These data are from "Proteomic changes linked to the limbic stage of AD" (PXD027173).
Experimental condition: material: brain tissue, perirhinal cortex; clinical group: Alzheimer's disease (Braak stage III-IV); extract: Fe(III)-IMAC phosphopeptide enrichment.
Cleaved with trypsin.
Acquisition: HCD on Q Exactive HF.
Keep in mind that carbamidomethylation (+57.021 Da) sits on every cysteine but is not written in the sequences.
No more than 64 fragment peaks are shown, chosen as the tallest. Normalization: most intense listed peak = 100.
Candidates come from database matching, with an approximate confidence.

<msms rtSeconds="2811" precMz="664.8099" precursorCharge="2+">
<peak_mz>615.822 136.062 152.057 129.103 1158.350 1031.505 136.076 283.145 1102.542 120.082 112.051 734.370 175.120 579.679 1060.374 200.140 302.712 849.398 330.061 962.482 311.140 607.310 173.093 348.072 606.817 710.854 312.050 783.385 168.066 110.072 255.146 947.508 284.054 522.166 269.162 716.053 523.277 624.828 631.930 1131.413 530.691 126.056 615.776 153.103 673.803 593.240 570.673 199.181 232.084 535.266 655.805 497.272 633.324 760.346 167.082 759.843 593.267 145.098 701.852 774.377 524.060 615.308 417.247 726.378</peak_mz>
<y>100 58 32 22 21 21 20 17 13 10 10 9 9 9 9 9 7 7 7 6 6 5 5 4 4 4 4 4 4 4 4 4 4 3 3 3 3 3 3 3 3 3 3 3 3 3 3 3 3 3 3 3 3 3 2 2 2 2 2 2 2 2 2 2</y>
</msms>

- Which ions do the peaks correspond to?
  175.120: y1
417.247: y3
633.324: y5
734.370: y6
849.398: y7
962.482: y8
200.140: b2
615.308: y5-18
1031.505: y9-98
1102.542: y10-98
269.162: b3-98
497.272: b5-98
615.822: prec-98^2+
655.805: prec-18^2+

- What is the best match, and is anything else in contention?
  KAS[Phospho]LDTSELER
Estimated confidence: confident

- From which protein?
  Triple functional domain protein (TRIO, O75962), residues 2120 to 2130.

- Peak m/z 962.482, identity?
  The ion observed at m/z 962.482 is y8. It represents the last 8 residues (LDTSELER), charge 1+.